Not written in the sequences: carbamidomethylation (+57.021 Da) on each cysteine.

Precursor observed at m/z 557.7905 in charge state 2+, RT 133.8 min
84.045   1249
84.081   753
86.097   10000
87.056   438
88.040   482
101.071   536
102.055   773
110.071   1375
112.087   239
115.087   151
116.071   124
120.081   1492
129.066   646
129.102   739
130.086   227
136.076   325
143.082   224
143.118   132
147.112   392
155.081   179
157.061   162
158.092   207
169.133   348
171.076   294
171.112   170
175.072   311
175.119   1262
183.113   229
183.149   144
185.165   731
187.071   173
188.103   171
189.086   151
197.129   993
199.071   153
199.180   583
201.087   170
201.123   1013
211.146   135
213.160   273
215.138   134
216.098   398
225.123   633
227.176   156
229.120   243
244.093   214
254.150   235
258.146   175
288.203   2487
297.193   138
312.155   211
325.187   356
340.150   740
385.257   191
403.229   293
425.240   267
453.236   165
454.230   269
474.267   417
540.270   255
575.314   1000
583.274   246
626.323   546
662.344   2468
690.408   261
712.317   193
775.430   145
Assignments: {"y(1)": 175.12, "y(2)": 288.20, "y(3)": 403.23, "y(4)": 474.27, "y(5)": 575.31, "y(6)": 662.34, "y(7)": 775.43, "b(2)": 225.12, "b(3)": 340.15, "b(4)": 453.24, "b(5)": 540.27, "y(1)-NH3": 158.09, "a(1)": 84.05, "a(2)": 197.13, "a(3)": 312.16, "a(4)": 425.24, "int(ST-H2O)": 171.08, "int(LS-H2O)": 183.11, "int(AD)": 187.07, "int(ST)": 189.09, "int(LS)": 201.12, "int(ID)": 229.12, "Imm-L/I": 86.10, "Imm-D": 88.04, "Imm-Q": 101.07, "Imm-R-NH3": 112.09}
Top candidate: [Gln->pyro-Glu]-QIDLSTADLR - confident, 99%
PTMs: cyclisation to pyroglutamate on the N-terminus
Calculated mass: 1113.5666 Da
Backbone bonds with an ion: 8 of 9
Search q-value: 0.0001
Residues whose order the peaks leave open: Q1-I2

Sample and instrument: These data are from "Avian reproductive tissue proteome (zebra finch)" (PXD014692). Origin (species): Taeniopygia guttata. The study characterises the germline-restricted chromosome (GRC) of the zebra finch and tests whether GRC-linked gene paralogs are translated. Testes from seven males and ovaries from two females were analysed by gel-fractionated shotgun proteomics, searching for peptides specific to GRC-linked versus autosomal paralogs. Sample conditions: run type: fraction series; extract: RIPA buffer protein extract, SDS-PAGE in-gel tryptic digest. The proteins underwent trypsin digestion. Run on Q Exactive, fragmented with HCD.